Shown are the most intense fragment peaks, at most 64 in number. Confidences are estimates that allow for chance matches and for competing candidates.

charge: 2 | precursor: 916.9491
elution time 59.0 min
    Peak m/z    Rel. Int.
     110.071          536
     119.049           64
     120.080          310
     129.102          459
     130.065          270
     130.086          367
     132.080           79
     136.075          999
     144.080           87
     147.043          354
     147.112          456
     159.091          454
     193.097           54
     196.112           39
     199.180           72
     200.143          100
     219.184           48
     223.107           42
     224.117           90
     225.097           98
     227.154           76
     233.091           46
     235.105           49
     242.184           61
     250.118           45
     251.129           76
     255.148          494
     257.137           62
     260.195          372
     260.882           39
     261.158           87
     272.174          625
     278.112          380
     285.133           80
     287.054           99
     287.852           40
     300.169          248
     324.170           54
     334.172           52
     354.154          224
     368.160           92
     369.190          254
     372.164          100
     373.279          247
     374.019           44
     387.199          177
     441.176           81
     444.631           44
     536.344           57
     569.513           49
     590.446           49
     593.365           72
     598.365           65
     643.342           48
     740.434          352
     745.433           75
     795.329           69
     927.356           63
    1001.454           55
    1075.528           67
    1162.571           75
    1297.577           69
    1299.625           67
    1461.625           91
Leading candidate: WLSFHSGYDFGYLIK - high, 99%
Mods: none
Molecular formula: C91H121N19O22
Theoretical neutral mass: 1831.8934 Da
Mass error: -5.3 ppm
Bond coverage: 11 of 14
Observed mass: 1831.884 Da
Peak labels: 136.075 -> Imm-Y | 272.174 -> a2 | 110.071 -> Imm-H | 129.102 -> y1-H2O | 147.112 -> y1 | 159.091 -> Imm-W | 260.195 -> y2 | 130.086 -> y1-NH3 | 740.434 -> y6 | 120.080 -> Imm-F | 369.190 -> b3-H2O | 300.169 -> b2 | 373.279 -> y3 | 354.154 -> internal SFH-H2O | 387.199 -> b3 | 372.164 -> internal SFH | 225.097 -> internal HS | 368.160 -> internal FGY | 285.133 -> internal FH | 1162.571 -> y10 | 593.365 -> y5 | 1297.577 -> b11 | 1075.528 -> y9 | 1299.625 -> y11 | 257.137 -> internal FH-CO | 242.184 -> y2-H2O | 536.344 -> y4 | 334.172 -> internal GYL | 235.105 -> internal SF

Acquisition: The analysed material came from Homo sapiens. Digestion of the proteins employed trypsin. MS/MS fragmentation: HCD.